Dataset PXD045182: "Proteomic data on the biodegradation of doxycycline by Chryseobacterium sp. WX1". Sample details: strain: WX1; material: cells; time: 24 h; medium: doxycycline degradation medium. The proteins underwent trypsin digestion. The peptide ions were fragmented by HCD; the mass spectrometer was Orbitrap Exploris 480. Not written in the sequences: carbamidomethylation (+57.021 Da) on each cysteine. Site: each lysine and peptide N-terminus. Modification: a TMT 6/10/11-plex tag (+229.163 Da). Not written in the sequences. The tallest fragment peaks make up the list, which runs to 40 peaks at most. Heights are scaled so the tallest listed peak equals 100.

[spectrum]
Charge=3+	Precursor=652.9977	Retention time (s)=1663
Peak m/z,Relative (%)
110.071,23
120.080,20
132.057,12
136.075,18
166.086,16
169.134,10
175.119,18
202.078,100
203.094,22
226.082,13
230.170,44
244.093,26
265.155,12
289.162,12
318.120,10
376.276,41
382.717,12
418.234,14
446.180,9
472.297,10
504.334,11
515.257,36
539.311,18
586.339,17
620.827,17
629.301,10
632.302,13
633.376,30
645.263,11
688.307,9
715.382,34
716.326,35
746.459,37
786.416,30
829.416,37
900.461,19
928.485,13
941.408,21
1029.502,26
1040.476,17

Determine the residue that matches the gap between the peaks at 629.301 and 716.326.
That is a gap of 87.025, so it matches serine (S) (residue mass 87.032).

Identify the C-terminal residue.
Arginine (R)

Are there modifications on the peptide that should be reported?
No reportable modification.

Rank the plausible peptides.
ELNEANEVLSNPENR - 99%

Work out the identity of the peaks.
175.119 → y1
289.162 → y2
515.257 → y4
629.301 → y5
716.326 → y6
829.416 → y7
928.485 → y8
472.297 → b2
586.339 → b3
715.382 → b4
786.416 → b5
900.461 → b6
1029.502 → b7
230.170 → cleaved tag

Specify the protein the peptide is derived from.
Molecular chaperone DnaJ (AOB46_21315, A0A0N0ZSA0, Chryseobacterium indologenes), residues 49 to 63 (other genes whose proteins hold it: 5).